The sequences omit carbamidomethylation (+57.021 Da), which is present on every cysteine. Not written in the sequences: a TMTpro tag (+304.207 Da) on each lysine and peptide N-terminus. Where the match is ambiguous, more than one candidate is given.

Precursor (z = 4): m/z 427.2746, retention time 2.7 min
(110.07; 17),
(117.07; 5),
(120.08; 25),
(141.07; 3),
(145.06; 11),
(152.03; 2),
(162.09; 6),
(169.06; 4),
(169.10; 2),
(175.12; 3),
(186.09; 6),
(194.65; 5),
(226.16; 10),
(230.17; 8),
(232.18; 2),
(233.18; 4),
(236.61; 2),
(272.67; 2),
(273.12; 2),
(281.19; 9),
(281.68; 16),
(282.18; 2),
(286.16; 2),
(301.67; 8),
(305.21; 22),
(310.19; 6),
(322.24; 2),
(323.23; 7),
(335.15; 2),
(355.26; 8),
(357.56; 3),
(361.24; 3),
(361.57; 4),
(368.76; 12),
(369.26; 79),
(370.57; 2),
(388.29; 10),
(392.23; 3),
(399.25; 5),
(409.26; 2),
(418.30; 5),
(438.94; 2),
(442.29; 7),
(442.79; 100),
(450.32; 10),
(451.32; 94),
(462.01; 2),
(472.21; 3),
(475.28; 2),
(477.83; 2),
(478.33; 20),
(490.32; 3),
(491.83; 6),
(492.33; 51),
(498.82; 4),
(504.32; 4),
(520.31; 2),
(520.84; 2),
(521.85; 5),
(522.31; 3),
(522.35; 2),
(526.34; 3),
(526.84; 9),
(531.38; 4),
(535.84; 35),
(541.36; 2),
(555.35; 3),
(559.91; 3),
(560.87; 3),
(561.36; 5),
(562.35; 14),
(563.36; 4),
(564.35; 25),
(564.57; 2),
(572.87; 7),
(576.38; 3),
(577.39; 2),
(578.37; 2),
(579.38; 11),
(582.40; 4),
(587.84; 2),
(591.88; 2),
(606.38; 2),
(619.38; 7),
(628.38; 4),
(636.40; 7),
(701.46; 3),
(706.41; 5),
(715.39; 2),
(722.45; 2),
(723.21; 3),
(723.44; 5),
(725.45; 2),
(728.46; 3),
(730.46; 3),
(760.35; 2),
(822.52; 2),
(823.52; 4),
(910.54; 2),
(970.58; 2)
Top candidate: KFVSGQK, probability 98%
Formula: C60[13C]21H135N13[15N]6O19
Calculated mass: 1705.0708 Da
Mass error: -0.9 ppm
Share of listed intensity explained: 64%
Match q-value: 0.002
From protein: Cytochrome b-c1 complex subunit 2, mitochondrial (UQCRC2, P22695)
Species: Homo sapiens
Measured neutral mass: 1705.069 Da
Annotated peaks: 117.07 = SG-CO internal; 120.08 = imm F; 145.06 = SG internal; 186.09 = GQ internal; 226.16 = y1²⁺; 273.12 = SGQ internal; 281.68 = y2-NH3²⁺; 305.21 = whole tag; 310.19 = y3-NH3²⁺; 369.26 = b1²⁺; 442.79 = b2²⁺; 451.32 = y1; 492.33 = b3²⁺; 526.84 = b4-H2O²⁺; 535.84 = b4²⁺; 555.35 = b5-H2O²⁺; 561.36 = y2-H2O; 562.35 = y2-NH3; 564.35 = b5²⁺; 579.38 = y2; 619.38 = y3-NH3; 628.38 = b6²⁺; 636.40 = y3; 706.41 = y4-NH3

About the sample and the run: Source organism: Homo sapiens. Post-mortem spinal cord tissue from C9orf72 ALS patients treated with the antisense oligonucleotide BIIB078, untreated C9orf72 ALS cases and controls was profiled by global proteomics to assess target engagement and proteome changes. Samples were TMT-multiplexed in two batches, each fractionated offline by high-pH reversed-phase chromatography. The sample: run type: fraction series; material: spinal cord tissue; extract: high-pH reversed-phase peptide fraction; fraction: 43. The enzyme used for digestion was trypsin. The measurements used Orbitrap Astral as the mass spectrometer and HCD for fragmentation.